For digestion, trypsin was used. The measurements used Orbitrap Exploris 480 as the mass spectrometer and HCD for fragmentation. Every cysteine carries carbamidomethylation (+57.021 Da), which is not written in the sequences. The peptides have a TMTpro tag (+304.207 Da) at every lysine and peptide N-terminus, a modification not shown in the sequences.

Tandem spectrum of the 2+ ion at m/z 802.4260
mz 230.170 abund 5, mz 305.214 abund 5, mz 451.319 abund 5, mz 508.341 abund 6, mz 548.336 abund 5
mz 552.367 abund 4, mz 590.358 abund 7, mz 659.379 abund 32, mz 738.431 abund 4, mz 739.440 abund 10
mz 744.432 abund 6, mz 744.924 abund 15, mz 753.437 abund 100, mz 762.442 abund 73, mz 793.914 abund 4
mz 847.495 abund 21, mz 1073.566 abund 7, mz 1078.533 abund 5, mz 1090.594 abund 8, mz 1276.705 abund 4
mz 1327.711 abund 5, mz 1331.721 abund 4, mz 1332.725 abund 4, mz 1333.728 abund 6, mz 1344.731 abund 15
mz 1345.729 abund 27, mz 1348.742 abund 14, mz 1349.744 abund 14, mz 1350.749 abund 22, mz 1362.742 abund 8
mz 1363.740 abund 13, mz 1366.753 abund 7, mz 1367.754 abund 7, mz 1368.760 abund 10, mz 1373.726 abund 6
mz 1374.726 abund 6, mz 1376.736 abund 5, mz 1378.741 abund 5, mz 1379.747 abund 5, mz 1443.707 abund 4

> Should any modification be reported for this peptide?
Yes, the peptide bears phosphorylation on S3.

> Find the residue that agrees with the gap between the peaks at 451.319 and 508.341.
Here the gap is 57.022, a match for glycine (G) with its residue mass of 57.021.

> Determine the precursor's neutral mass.
(m/z − 1.00728) × 2 = 1602.837 Da.

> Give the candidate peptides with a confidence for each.
ERS(+79.97)PNQGK (prob. 99%)

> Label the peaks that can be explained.
305.214,cleaved tag
451.319,y1
508.341,y2
590.358,b2
659.379,b3-H3PO4
753.437,precursor-H3PO4^2
793.914,precursor-NH3^2
847.495,y5

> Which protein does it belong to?
Ribosome-binding protein 1 (RRBP1, Q9P2E9), residues 531 to 538.

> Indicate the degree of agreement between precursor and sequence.
We calculate m/z 802.4261, so the error is -0.1 ppm.

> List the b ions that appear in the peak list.
b2.

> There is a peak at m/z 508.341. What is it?
m/z 508.341 is y2: the last 2 residues (GK), charge 1+.